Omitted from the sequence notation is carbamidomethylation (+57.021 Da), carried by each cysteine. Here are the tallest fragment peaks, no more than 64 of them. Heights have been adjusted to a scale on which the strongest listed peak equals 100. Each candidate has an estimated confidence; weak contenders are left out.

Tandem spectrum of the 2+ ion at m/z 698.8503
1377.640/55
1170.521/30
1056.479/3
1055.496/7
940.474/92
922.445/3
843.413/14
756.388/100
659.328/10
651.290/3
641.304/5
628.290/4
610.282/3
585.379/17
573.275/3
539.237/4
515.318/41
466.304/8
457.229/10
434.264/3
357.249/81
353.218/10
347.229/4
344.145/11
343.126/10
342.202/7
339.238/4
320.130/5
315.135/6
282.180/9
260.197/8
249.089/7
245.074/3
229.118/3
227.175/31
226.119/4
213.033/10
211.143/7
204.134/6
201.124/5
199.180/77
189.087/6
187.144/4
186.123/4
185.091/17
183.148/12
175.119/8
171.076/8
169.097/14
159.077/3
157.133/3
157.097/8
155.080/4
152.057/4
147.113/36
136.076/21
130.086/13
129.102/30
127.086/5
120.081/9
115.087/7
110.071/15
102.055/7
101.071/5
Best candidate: ILDDPSPPASGEAK
Reliability: 0.99
PTMs: none | Molecular formula: C60H97N15O23 | Theoretical neutral mass: 1395.6882 Da | Intensity explained: 55% | Bond coverage: 7 of 13 | Protein match: Carnitine O-palmitoyltransferase 1, liver isoform (LOC100333227, A0AC58ISI1) | Protein positions: 366-379
Marked peaks: y1 = 147.11 | y7 = 659.33 | y8 = 756.39 | y9 = 843.41 | y10 = 940.47 | y11 = 1055.50 | y12 = 1170.52 | b2 = 227.18 | b3 = 342.20 | b4 = 457.23 | b6 = 641.30 | y1-H2O = 129.10 | y1-NH3 = 130.09 | y2-NH3 = 201.12 | a2 = 199.18 | internal PS-CO = 157.10 | internal AS = 159.08 | internal PA = 169.10 | internal PS = 185.09 | internal LD = 229.12 | internal LDD = 344.15 | Imm-E = 102.06

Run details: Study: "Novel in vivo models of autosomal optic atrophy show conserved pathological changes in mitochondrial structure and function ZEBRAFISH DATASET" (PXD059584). This sample is of Danio rerio origin. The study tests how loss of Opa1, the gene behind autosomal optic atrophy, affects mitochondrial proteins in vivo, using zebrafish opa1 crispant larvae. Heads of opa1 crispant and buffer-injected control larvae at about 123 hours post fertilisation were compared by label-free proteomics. Recorded for this sample: material: larval heads. Enzymatic digestion was performed using trypsin. Instrument = Q Exactive. Fragment m/z values are singly charged equivalents where a charge could be assigned, and as recorded otherwise.